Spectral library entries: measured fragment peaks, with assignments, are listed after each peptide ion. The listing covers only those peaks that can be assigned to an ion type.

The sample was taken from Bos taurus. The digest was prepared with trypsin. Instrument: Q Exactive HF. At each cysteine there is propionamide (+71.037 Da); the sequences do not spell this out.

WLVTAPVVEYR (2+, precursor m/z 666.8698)
[
102.055;7.2 imm. E,
136.076;37.2 imm. Y,
159.091;26.2 imm. W,
169.134;9.0 int PV-CO,
173.129;5.4 int VT-CO,
175.119;18.9 y1,
185.164;9.2 int LV-CO,
197.128;11.4 int PV,
201.122;7.3 int VT,
213.160;8.0 int LV,
272.176;100.0 a2,
300.170;75.0 b2,
338.181;20.0 y2,
367.236;7.8 int APVV,
385.245;5.9 int LVTA,
399.238;10.3 b3,
762.414;92.4 y6,
833.456;27.0 y7,
934.496;87.1 y8,
1033.566;77.4 y9,
1146.644;11.0 y10
]
Est. probability: 99%

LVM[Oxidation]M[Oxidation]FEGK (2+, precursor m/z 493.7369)
[
72.081;40.8 imm. V,
84.045;6.8 imm. E-H2O,
84.081;18.7 imm. K-NH3,
86.097;100.0 imm. L/I,
102.055;11.8 imm. E,
120.081;28.5 imm. F,
129.102;25.5 y1-H2O,
130.086;11.9 y1-NH3,
147.113;17.3 y1,
185.165;73.1 a2,
204.134;21.9 y2,
213.159;27.9 b2,
277.117;5.4 int FE,
437.194;8.1 y7++,
480.243;5.9 y4,
627.276;6.3 y5,
710.315;29.9 y6-CH4SO,
774.311;14.7 y6
]
Est. probability: 99%

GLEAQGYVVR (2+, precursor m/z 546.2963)
[
86.097;100.0 imm. L/I,
102.055;32.4 imm. E,
136.075;29.0 imm. Y,
143.118;98.1 a2,
171.113;59.9 b2,
175.119;60.9 y1,
274.189;21.7 y2,
300.154;25.1 b3,
593.339;52.7 y5,
721.393;40.1 y6,
792.443;29.9 y7,
921.482;26.5 y8
]
Est. probability: 99%

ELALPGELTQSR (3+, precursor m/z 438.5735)
[
101.071;56.6 imm. Q,
102.055;31.7 a1,
158.093;13.6 y1-NH3,
175.119;47.6 y1,
215.139;28.7 a2,
243.133;25.2 b2,
262.151;20.8 y2,
284.122;49.3 int PGE,
296.161;22.3 b3-H2O,
314.172;22.3 b3,
339.200;12.4 int ALPG,
390.209;53.8 y3,
435.227;35.0 y8-H2O++,
444.229;34.8 y8++,
491.255;100.0 y4,
604.338;50.0 y5,
772.394;15.0 y7-H2O,
790.408;22.4 y7
]
Est. probability: 99%